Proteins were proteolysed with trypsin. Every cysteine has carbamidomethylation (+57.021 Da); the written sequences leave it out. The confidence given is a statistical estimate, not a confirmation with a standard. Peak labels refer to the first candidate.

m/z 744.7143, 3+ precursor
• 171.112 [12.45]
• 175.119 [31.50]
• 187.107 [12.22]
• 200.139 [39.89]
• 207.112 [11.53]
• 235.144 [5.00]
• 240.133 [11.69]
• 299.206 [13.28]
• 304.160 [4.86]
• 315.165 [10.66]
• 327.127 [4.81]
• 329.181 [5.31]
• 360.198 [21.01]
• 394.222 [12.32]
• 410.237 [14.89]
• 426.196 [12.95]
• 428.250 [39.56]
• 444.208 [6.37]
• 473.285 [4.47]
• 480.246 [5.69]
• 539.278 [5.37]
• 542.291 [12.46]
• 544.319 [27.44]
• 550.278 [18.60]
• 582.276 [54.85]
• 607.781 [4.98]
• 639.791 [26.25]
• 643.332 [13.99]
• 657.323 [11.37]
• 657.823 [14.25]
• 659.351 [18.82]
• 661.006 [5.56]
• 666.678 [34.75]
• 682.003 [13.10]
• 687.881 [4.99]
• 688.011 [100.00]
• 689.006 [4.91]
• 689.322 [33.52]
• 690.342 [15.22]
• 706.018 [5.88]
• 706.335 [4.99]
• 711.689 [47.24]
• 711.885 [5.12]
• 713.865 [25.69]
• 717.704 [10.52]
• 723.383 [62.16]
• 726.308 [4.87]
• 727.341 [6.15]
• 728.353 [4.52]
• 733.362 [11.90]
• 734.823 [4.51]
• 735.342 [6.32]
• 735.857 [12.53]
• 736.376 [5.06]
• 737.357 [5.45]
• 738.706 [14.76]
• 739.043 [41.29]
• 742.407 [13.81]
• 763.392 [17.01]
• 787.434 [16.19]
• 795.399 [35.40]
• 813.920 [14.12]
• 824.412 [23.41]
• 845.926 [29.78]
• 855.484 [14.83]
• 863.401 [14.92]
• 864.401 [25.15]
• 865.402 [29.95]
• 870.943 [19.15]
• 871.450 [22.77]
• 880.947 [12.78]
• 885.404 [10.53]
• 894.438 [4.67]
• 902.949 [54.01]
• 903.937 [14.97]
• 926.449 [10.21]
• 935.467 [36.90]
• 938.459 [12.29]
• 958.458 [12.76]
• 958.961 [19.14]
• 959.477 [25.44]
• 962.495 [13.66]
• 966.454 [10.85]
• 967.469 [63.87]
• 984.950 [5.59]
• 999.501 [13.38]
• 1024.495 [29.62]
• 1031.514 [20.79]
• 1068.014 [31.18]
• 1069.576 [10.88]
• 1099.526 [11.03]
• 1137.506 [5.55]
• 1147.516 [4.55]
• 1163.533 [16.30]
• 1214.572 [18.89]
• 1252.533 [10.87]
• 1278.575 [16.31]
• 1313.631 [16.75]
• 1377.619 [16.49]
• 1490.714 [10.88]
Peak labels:
  171.112 b2
  175.119 y1
  200.139 internal AK
  299.206 b3
  315.165 internal NTV
  329.181 internal AKE
  360.198 y3
  394.222 y7(2+)
  410.237 b4-H2O
  428.250 b4
  444.208 internal ENTV
  473.285 y4
  480.246 y9(2+)
  542.291 b5
  544.319 y5
  550.278 y11-CH4SO(2+)
  582.276 y11(2+)
  639.791 y12(2+)
  643.332 b6
  657.323 b13-NH3(2+)
  657.823 b13-NH3(2+)+i
  659.351 y6
  688.011 y19(3+)
  689.322 y13(2+)
  711.689 y20(3+)
  723.383 p-CH4SO(3+)
  737.357 y14-NH3(2+)
  738.706 p-H2O(3+)
  739.043 p-NH3(3+)
  742.407 b7
  787.434 y7
  795.399 y15(2+)
  813.920 y16-CH4SO(2+)
  845.926 y16(2+)
  855.484 b8
  870.943 y17-CH4SO(2+)
  871.450 y17-CH4SO(2+)+i
  894.438 y17-NH3(2+)
  902.949 y17(2+)
  935.467 y18-CH4SO(2+)
  958.458 y18-H2O(2+)
  958.961 y18-NH3(2+)
  959.477 y9
  967.469 y18(2+)
  1031.514 y19(2+)
  1069.576 b10
  1163.533 y11
  1214.572 y12-CH4SO
  1278.575 y12
  1313.631 b13-NH3
  1377.619 y13
  1490.714 y14
Proposed peptide: VAKENTVIVDGM(ox)GDKDAIANR (0.99)
Precursor mass error: -0.2 ppm
Explained intensity: 68%
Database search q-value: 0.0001